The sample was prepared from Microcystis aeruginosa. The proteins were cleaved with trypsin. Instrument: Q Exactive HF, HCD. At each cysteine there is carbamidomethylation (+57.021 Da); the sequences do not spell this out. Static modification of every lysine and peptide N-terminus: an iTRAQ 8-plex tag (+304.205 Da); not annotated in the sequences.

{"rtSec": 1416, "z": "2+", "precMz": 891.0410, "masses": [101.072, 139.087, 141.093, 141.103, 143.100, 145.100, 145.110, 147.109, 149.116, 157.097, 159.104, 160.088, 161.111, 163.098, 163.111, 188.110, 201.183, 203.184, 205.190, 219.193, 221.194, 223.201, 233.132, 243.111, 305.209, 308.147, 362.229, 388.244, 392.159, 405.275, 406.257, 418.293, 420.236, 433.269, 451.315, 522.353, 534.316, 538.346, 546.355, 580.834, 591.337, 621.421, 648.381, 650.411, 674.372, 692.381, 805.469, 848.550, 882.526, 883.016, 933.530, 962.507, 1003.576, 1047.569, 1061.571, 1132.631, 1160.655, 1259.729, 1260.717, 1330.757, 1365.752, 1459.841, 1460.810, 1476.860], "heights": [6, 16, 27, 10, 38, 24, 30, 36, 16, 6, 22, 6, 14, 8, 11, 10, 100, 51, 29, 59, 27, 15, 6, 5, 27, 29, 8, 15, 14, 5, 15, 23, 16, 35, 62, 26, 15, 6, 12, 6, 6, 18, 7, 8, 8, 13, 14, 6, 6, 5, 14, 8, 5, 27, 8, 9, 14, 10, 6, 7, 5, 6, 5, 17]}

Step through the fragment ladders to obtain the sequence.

Precursor m/z 891.0410 at 2+ works out to 1780.067 Da neutral mass.

y ions in order from the C-terminus, measured from water plus a proton (19.018):
y1 451.315: +432.297 = K(+304.21)
y2 522.353: +71.038 = A
y3 621.421: +99.068 = V
y5 848.550: +227.129 = a gap, perhaps A + R, or L/I + N, or Q + V
Step from the last y ion to MH+: 932.52 = residues left unassigned

b series (read from the N-terminus; start 1.007, a proton):
b1 406.257: +405.250 = T with the terminal +304.21
b2 534.316: +128.059 = Q
b3 591.337: +57.021 = G
b4 692.381: +101.044 = T
b5 805.469: +113.088 = L/I
b6 933.530: +128.061 = Q
b7 1047.569: +114.039 = N
b8 1160.655: +113.086 = L/I
b9 1259.729: +99.074 = V
b10 1330.757: +71.028 = A
Remaining mass between the last b ion and MH+ - H2O: 432.31 = K(+304.21)

The match is the peptide TQGTLQNIVAK. Its calculated mass is 1780.067 Da. Note that the steps do not separate L from I.

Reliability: 0.99
Ions assigned: 451.315: y1+ | 305.209: tag ion | 1047.569: b7+ | 522.353: y2+ | 621.421: y3+ | 406.257: b1+ | 534.316: b2+ | 805.469: b5+ | 933.530: b6+ | 1160.655: b8+ | 692.381: b4+ | 1259.729: b9+ | 674.372: b4-H2O+ | 1330.757: b10+ | 591.337: b3+ | 882.526: prec-NH3++ | 848.550: y5+ | 101.072: imm. Q